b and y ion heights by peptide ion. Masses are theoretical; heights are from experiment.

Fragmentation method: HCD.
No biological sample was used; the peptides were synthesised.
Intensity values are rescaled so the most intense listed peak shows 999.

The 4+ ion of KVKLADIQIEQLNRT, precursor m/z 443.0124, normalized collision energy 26
120.066 : 50 = y1
228.171 : 60 = b2
252.150 : 90 = y4^2
276.167 : 80 = y2
299.524 : 50 = b8^3
316.180 : 30 = y5^2
328.211 : 30 = b6^2
356.266 : 30 = b3
380.233 : 20 = b10^3
384.753 : 140 = b7^2
390.210 : 859 = y3
448.782 : 999 = b8^2
469.350 : 40 = b4
503.294 : 979 = y4
505.324 : 480 = b9^2
540.387 : 60 = b5
569.845 : 290 = b10^2
615.328 : 70 = y10^2
631.352 : 969 = y5
633.874 : 180 = b11^2
655.414 : 90 = b6
760.395 : 140 = y6
768.498 : 170 = b7
896.556 : 240 = b8
1009.640 : 40 = b9

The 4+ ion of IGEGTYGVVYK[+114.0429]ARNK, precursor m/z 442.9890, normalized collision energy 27
147.113 : 40 = y1
171.113 : 30 = b2
261.156 : 30 = y2
300.155 : 30 = b3
331.526 : 40 = y7^3
357.177 : 30 = b4
364.549 : 10 = y8^3
365.720 : 90 = y5^2
417.257 : 20 = y3
437.910 : 30 = y10^3
447.251 : 539 = y6^2
458.225 : 120 = b5
488.294 : 160 = y4
496.785 : 999 = y7^2
546.320 : 220 = y8^2
574.830 : 859 = y9^2
621.288 : 20 = b6
656.362 : 140 = y10^2
678.309 : 60 = b7
706.886 : 30 = y11^2
730.432 : 150 = y5
735.397 : 140 = y12^2
777.378 : 20 = b8
876.446 : 20 = b9
893.495 : 150 = y6
992.564 : 60 = y7

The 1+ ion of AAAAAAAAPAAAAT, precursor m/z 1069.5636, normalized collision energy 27
214.119 : 30 = b3
285.156 : 110 = b4
333.177 : 10 = y4
356.193 : 230 = b5
427.230 : 440 = b6
498.267 : 999 = b7
501.267 : 739 = y6
569.304 : 639 = b8
572.304 : 180 = y7
643.341 : 20 = y8
666.357 : 140 = b9
714.378 : 20 = y9
737.394 : 170 = b10
808.431 : 160 = b11
879.468 : 110 = b12
950.505 : 40 = b13

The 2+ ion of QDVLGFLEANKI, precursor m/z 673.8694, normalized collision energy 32
132.102 : 20 = y1
244.093 : 889 = b2
260.197 : 270 = y2
343.161 : 909 = b3
374.240 : 240 = y3
417.740 : 20 = y7^2
445.277 : 280 = y4
456.245 : 60 = b4
513.267 : 30 = b5
574.320 : 320 = y5
608.322 : 70 = b11^2
660.335 : 50 = b6
687.404 : 330 = y6
773.419 : 30 = b7
834.472 : 210 = y7
891.493 : 999 = y8
902.462 : 20 = b8
1004.578 : 519 = y9
1103.646 : 190 = y10
1218.673 : 90 = y11

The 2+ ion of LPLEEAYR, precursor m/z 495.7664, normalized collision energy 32
175.119 : 40 = y1
211.144 : 250 = b2
324.228 : 20 = b3
338.182 : 20 = y2
409.219 : 90 = y3
439.224 : 999 = y7^2
453.271 : 10 = b4
538.262 : 210 = y4
667.305 : 689 = y5
780.389 : 729 = y6
877.441 : 350 = y7

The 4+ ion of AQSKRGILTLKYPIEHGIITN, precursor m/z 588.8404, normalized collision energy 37
133.061 : 999 = y1
200.103 : 180 = b2
234.108 : 380 = y2
287.135 : 20 = b3
371.222 : 30 = b7^2
427.764 : 50 = b8^2
453.942 : 30 = b12^3
460.277 : 20 = y4
478.288 : 80 = b9^2
486.293 : 20 = b13^3
534.830 : 120 = b10^2
567.002 : 30 = b15^3
571.331 : 30 = b5
598.877 : 170 = b11^2
612.688 : 180 = b16^3
628.353 : 10 = b6
631.695 : 669 = b17^3
669.390 : 50 = b18^3
680.409 : 180 = b12^2
728.935 : 30 = b13^2
741.437 : 60 = b7
785.477 : 40 = b14^2
849.999 : 80 = b15^2
854.521 : 70 = b8
918.528 : 20 = b16^2
947.039 : 70 = b17^2
955.568 : 50 = b9
993.536 : 20 = y9
1003.581 : 30 = b18^2
1068.652 : 100 = b10
1196.747 : 30 = b11
1359.811 : 10 = b12

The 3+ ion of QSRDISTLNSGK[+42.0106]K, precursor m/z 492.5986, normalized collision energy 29
147.113 : 220 = y1
244.117 : 30 = b4^2
288.161 : 20 = y5^2
317.218 : 50 = y2
374.240 : 180 = y3
461.272 : 460 = y4
487.226 : 160 = b4
552.798 : 40 = y10^2
575.315 : 999 = y5
600.310 : 140 = b5
674.365 : 40 = y12^2
687.342 : 150 = b6
688.399 : 250 = y6
788.390 : 440 = b7
901.474 : 100 = b8

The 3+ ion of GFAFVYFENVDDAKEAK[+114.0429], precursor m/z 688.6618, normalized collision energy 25
205.097 : 679 = b2
261.156 : 150 = y1
276.134 : 709 = b3
332.193 : 120 = y2
423.203 : 230 = b4
445.714 : 60 = y7^2
522.271 : 190 = b5
552.270 : 60 = y9^2
589.330 : 100 = y4
616.791 : 80 = y10^2
690.326 : 569 = y11^2
771.857 : 999 = y12^2
775.394 : 180 = y6
821.391 : 829 = y13^2
890.421 : 649 = y7
894.926 : 559 = y14^2
930.444 : 539 = y15^2
989.490 : 150 = y8
1103.533 : 290 = y9
1232.575 : 270 = y10
1379.644 : 170 = y11
1542.707 : 70 = y12

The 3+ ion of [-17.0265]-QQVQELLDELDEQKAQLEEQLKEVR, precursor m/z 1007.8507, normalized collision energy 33
175.119 : 190 = y1
240.098 : 719 = b2
274.187 : 310 = y2
339.166 : 739 = b3
403.230 : 200 = y3
451.259 : 20 = y7^2
467.225 : 450 = b4
515.780 : 10 = y8^2
531.325 : 140 = y4
572.322 : 50 = y9^2
596.267 : 999 = b5
644.409 : 110 = y5
671.870 : 40 = y11^2
709.352 : 180 = b6
735.917 : 150 = y12^2
772.468 : 120 = y6
799.947 : 110 = y13^2
822.436 : 40 = b7
864.468 : 190 = y14^2
901.510 : 230 = y7
921.981 : 220 = y15^2
978.523 : 220 = y16^2
1030.553 : 260 = y8
1043.045 : 270 = y17^2
1100.558 : 659 = y18^2
1143.637 : 240 = y9
1157.100 : 649 = y19^2
1213.642 : 490 = y20^2
1271.695 : 210 = y10
1278.164 : 300 = y21^2
1342.193 : 50 = y22^2
1342.733 : 440 = y11
1470.828 : 90 = y12
1598.886 : 20 = y13
1727.929 : 20 = y14

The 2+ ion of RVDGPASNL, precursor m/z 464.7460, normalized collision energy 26
132.102 : 200 = y1
246.145 : 180 = y2
256.177 : 30 = b2
263.143 : 260 = b5^2
298.661 : 170 = b6^2
333.177 : 180 = y3
342.177 : 120 = b7^2
371.204 : 130 = b3
399.199 : 20 = b8^2
428.225 : 400 = b4
525.278 : 10 = b5
558.288 : 10 = y6
596.315 : 999 = b6
683.347 : 509 = b7
797.390 : 579 = b8

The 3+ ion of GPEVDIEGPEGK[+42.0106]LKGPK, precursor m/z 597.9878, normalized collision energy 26
155.081 : 220 = b2
284.124 : 310 = b3
301.187 : 40 = y3
383.193 : 80 = b4
385.250 : 20 = y7^2
429.282 : 20 = y4
498.219 : 40 = b5
498.298 : 70 = y9^2
526.809 : 300 = y10^2
591.330 : 300 = y11^2
611.304 : 30 = b6
647.872 : 280 = y12^2
705.385 : 999 = y13^2
740.346 : 20 = b7
754.920 : 759 = y14^2
769.493 : 50 = y7
797.368 : 10 = b8
819.441 : 649 = y15^2
995.588 : 30 = y9
1052.610 : 90 = y10
1181.652 : 40 = y11

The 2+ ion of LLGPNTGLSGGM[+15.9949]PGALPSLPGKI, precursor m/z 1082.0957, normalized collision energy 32
227.175 : 10 = b2
260.197 : 110 = y2
317.218 : 50 = y3
414.271 : 999 = y4
495.293 : 20 = b5
527.355 : 80 = y5
596.340 : 20 = b6
614.387 : 30 = y6
653.362 : 30 = b7
711.440 : 689 = y7
766.446 : 30 = b8
824.524 : 80 = y8
940.501 : 20 = y20^2
952.583 : 20 = y10
969.012 : 20 = y21^2
1049.635 : 210 = y11
1114.556 : 60 = b12
1253.692 : 20 = y13
1310.714 : 40 = y14
1339.667 : 40 = b15
1397.746 : 80 = y15
1452.752 : 50 = b16
1510.830 : 20 = y16
1567.851 : 40 = y17

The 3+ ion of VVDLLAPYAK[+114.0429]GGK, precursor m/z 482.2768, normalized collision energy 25
199.144 : 350 = b2
261.156 : 30 = y3
314.171 : 240 = b3
369.201 : 20 = y6^2
417.727 : 909 = y7^2
427.255 : 100 = b4
453.246 : 270 = y8^2
503.294 : 50 = y4
509.788 : 40 = y9^2
540.339 : 70 = b5
566.330 : 30 = y10^2
574.331 : 100 = y5
611.376 : 40 = b6
621.348 : 10 = b11^2
623.843 : 100 = y11^2
673.377 : 30 = y12^2
737.394 : 110 = y6
834.447 : 999 = y7
905.484 : 250 = y8
1018.568 : 40 = y9